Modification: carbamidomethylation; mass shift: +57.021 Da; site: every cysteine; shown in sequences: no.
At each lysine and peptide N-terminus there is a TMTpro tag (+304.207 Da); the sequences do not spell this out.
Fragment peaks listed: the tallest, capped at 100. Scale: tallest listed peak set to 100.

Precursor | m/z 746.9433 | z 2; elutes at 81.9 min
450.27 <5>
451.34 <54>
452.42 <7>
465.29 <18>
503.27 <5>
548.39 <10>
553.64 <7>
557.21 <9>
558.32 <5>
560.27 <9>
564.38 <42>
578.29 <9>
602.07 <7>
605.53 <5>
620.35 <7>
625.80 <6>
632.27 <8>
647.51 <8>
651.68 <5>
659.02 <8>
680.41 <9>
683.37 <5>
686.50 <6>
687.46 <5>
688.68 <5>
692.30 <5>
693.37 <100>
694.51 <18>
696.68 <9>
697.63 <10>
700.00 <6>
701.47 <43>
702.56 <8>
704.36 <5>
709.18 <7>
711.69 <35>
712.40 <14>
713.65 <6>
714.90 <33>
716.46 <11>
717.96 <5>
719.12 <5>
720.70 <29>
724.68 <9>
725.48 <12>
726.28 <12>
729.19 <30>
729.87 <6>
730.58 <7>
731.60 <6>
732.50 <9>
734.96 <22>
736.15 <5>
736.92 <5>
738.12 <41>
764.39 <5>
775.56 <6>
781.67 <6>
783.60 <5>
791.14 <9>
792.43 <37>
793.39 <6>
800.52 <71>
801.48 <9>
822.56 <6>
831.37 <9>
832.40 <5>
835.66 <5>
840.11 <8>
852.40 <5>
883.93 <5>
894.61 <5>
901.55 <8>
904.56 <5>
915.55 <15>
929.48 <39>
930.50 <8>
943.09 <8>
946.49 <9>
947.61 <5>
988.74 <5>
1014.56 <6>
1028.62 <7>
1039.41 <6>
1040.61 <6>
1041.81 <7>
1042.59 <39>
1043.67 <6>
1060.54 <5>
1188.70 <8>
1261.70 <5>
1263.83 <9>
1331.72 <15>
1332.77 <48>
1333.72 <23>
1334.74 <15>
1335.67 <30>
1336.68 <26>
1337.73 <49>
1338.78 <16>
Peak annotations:
| m/z | ion |
|---|---|
| 451.34 | y1 +K |
| 564.38 | y2 +L |
| 701.47 | y3 +H |
| 800.52 | y4 +V |
| 915.55 | y5 +D |
| 1028.62 | y6 +I |
| 465.29 | b1 +C |
| 578.29 | b2 +I |
| 693.37 | b3 +D |
| 792.43 | b4 +V |
| 929.48 | b5 +H |
| 1042.59 | b6 +L |
| 783.60 | y4-17 |
| 560.27 | b2-18 |
| 764.39 | a4 |
| 1014.56 | a6 |
| 738.12 | precursor-18^2 |
| 452.42 | y1 iso1 |
| 694.51 | b3 iso1 |
| 702.56 | y3 iso1 |
| 793.39 | b4 iso1 |
| 801.48 | y4 iso1 |
| 930.50 | b5 iso1 |
| 1043.67 | b6 iso1 |
Peptide matches:
1) CIDVHLK, 99%
Formula: C54[13C]14H115N13[15N]4O17S
Theoretical neutral mass: 1491.8729 Da
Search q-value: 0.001
Protein match: Desmoplakin (DSP, P15924)
Taxon: Homo sapiens
Order not shown by the fragments: none

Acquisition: The specimen is from Homo sapiens. The digestion used trypsin. MS instrument: Q Exactive HF | fragmentation: CID. MS2 resolution: low (0.5 m/z tolerance).